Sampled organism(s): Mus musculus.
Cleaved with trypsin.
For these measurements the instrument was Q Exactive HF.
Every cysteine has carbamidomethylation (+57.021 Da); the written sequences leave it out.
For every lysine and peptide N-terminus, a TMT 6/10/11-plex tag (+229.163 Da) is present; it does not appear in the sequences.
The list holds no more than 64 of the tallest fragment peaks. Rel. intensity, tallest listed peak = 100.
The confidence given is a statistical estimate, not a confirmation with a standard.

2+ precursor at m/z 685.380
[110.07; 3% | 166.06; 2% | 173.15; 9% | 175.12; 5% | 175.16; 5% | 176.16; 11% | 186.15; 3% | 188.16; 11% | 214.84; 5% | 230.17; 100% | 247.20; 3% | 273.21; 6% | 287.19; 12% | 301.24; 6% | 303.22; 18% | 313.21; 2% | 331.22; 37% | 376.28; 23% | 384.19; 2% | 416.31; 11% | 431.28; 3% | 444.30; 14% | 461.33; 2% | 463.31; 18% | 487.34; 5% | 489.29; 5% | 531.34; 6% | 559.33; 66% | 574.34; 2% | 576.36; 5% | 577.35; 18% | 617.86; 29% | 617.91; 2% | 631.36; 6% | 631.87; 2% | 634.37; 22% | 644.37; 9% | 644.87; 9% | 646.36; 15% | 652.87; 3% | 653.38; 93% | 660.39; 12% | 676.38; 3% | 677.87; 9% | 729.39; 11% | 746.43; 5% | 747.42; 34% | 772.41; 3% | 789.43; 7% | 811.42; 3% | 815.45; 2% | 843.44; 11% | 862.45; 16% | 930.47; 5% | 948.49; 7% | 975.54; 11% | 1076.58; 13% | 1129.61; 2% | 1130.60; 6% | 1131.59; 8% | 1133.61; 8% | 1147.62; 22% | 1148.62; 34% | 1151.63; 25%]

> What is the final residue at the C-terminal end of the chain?
It is lysine (K).

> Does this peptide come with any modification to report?
Yes. Modification(s): oxidation on M5.

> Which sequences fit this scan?
TLDSM(+15.99)NSK (confidence 90%)

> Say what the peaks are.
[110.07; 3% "?" | 166.06; 2% "?" | 173.15; 9% "?" | 175.12; 5% "?" | 175.16; 5% "?" | 176.16; 11% "?" | 186.15; 3% "?" | 188.16; 11% "?" | 214.84; 5% "?" | 230.17; 100% "tag ion" | 247.20; 3% "?" | 273.21; 6% "?" | 287.19; 12% "?" | 301.24; 6% "?" | 303.22; 18% "a1" | 313.21; 2% "?" | 331.22; 37% "b1" | 376.28; 23% "y1" | 384.19; 2% "?" | 416.31; 11% "a2" | 431.28; 3% "?" | 444.30; 14% "b2" | 461.33; 2% "?" | 463.31; 18% "y2" | 487.34; 5% "?" | 489.29; 5% "?" | 531.34; 6% "a3" | 559.33; 66% "b3" | 574.34; 2% "?" | 576.36; 5% "?" | 577.35; 18% "y3" | 617.86; 29% "?" | 617.91; 2% "?" | 631.36; 6% "?" | 631.87; 2% "?" | 634.37; 22% "?" | 644.37; 9% "?" | 644.87; 9% "?" | 646.36; 15% "b4" | 652.87; 3% "?" | 653.38; 93% "parent-64^2+" | 660.39; 12% "y4-64" | 676.38; 3% "?" | 677.87; 9% "?" | 729.39; 11% "b5-64" | 746.43; 5% "?" | 747.42; 34% "y5-64" | 772.41; 3% "?" | 789.43; 7% "?" | 811.42; 3% "y5" | 815.45; 2% "?" | 843.44; 11% "b6-64" | 862.45; 16% "y6-64" | 930.47; 5% "b7-64" | 948.49; 7% "?" | 975.54; 11% "y7-64" | 1076.58; 13% "?" | 1129.61; 2% "?" | 1130.60; 6% "?" | 1131.59; 8% "?" | 1133.61; 8% "?" | 1147.62; 22% "?" | 1148.62; 34% "?" | 1151.63; 25% "?"]

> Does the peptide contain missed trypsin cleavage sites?
Zero missed sites.

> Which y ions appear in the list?
y1, y2, y3 and y5.